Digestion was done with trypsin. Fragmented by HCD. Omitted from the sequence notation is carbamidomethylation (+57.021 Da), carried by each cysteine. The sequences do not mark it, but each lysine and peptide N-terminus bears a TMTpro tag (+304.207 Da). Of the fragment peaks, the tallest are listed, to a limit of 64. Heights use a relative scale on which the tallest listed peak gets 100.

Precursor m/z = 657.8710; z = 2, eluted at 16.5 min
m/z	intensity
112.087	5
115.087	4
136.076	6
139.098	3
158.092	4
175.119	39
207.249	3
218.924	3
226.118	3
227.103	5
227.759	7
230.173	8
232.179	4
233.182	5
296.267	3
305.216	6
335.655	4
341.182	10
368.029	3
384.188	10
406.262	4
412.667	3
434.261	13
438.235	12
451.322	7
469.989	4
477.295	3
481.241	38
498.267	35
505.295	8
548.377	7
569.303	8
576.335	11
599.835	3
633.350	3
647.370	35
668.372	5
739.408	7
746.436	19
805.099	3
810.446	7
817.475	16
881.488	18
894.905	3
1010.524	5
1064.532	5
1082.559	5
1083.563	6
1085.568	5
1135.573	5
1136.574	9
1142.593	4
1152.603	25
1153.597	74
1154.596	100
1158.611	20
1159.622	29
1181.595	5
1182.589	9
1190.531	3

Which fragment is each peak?
immonium R-17 112.09, y1-17 158.09, y1 175.12, whole tag 305.22, y3-17 384.19, a1 406.26, b1 434.26, a2 477.30, y4-17 481.24, y4 498.27, b2 505.30, y5 569.30, b3 576.34, b4 647.37, y6 668.37, y7 739.41, b5 746.44, y8 810.45, b6 817.48, y9 881.49

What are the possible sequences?
EAAAVAPPER - confident, 99%

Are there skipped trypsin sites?
Count: 0.

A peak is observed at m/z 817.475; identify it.
m/z 817.475 is labelled b6, which refers to the first 6 residues (EAAAVA), charge 1+.

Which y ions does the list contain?
y1, y4, y5, y6, y7, y8 and y9.